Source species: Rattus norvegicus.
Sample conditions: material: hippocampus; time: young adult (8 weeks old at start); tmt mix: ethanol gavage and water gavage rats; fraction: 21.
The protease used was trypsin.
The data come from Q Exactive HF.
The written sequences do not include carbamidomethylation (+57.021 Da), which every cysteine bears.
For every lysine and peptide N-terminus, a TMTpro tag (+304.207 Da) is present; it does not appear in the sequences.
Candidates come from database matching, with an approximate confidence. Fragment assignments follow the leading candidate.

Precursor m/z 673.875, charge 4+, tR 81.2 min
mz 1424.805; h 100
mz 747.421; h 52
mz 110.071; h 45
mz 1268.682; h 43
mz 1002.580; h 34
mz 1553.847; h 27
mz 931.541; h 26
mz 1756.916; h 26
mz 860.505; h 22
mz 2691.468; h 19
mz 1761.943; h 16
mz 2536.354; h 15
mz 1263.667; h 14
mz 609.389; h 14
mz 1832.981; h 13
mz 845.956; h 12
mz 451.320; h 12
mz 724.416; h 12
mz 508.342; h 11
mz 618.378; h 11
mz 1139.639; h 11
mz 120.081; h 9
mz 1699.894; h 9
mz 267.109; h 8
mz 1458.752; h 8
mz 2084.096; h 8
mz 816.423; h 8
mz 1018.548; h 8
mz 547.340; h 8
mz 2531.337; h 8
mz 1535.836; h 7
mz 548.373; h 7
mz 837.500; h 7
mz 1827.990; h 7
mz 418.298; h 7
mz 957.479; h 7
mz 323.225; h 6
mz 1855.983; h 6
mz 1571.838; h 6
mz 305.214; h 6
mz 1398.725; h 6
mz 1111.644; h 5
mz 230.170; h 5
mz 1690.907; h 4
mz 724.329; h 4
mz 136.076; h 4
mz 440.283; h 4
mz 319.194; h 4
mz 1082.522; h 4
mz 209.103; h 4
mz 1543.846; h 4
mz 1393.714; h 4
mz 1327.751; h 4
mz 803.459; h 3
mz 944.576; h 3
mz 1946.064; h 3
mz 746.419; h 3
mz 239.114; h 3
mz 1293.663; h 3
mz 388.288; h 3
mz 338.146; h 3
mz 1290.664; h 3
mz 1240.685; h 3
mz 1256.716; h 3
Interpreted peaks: none made
Likeliest peptide: unidentified
Observed mass: 2691.471 Da